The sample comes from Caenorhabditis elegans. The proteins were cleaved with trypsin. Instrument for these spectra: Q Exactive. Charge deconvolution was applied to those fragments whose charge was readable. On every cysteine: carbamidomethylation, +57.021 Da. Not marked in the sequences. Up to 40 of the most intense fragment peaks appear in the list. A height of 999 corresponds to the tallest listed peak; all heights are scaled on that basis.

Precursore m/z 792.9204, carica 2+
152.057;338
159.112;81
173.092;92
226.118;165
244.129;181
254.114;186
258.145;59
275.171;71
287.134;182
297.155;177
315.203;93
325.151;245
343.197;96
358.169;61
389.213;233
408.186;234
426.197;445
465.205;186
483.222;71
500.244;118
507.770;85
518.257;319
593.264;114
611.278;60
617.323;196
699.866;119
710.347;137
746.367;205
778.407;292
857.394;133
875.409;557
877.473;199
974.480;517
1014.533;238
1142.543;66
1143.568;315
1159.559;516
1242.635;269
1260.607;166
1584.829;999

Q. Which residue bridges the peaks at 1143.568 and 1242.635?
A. A residue mass of 99.068, that of valine (V), matches the observed gap of 99.067.

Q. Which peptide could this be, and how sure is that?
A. {"SVGVVEHVTSLTNSR": "confident"}

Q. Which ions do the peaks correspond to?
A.
y7: 778.407
y8: 877.473
y9: 1014.533
y9 2+: 507.770
y10: 1143.568
y11: 1242.635
y13 2+: 699.866
b3: 244.129
b4: 343.197
b3-H2O: 226.118
a2: 159.112
a4: 315.203
precursor: 1584.829